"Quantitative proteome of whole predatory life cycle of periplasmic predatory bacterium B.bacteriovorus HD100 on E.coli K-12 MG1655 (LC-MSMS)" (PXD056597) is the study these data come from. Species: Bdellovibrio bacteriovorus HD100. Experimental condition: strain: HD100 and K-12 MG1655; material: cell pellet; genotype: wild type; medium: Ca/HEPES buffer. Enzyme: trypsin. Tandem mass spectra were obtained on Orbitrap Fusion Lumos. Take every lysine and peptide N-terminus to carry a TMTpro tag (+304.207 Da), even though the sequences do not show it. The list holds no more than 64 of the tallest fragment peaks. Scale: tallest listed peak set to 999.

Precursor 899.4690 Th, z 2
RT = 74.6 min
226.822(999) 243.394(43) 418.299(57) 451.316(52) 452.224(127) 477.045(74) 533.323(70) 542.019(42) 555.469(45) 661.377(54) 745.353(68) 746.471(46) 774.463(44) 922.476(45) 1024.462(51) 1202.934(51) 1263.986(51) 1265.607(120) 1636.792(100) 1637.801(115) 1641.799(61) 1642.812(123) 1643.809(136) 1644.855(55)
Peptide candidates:
1. IDQLSQELDNYR 90%
Calculated mass: 1796.9229 Da | Mass error: +0.3 ppm | Matched intensity: 22% | Species: Bdellovibrio bacteriovorus | Measured neutral mass: 1796.923 Da
Fragment ions:
- 418.299: b1
- 452.224: y3
- 533.323: b2
- 661.377: b3
- 746.471: a4
- 774.463: b4
- 1024.462: y8
- 1265.607: y10